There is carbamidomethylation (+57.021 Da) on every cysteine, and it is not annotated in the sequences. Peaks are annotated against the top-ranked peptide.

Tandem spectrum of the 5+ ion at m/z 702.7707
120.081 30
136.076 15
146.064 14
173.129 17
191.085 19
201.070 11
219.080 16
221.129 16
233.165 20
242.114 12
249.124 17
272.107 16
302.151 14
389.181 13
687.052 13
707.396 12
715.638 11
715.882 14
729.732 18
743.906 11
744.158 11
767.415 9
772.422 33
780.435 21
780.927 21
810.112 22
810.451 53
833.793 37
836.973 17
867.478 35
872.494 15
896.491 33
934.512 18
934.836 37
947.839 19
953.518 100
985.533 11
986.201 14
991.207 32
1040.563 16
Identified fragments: y17(3+) = 729.732, y18(3+) = 772.422, y19(3+) = 810.112, y20(3+) = 833.793, y21(3+) = 867.478, y22(3+) = 896.491, y23(3+) = 934.512, y24(3+) = 953.518, y25(3+) = 991.207, b2 = 219.080, b2-H2O = 201.070, b3-H2O = 272.107, a2 = 191.085, internal-TF-CO = 221.129, internal-TF = 249.124, Imm-F = 120.081, y19(3+)+i = 810.451
Sequence: MSATFIGNSTAIQELFKRISEQFTAMFRRK picked at isotope +1
Match confidence: 60%
Runners-up: MSATFIGN[+0.9840]STAIQELFKRISEQFTAMFRRK, 10%; MSATFIGNSTAIQ[+0.9840]ELFKRISEQFTAMFRRK, 10%; MSATFIGNSTAIQELFKRISEQ[+0.9840]FTAMFRRK, 10%

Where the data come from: The sample under study is from Homo sapiens. Protein digestion was performed with trypsin. MS2 fragmentation method: HCD.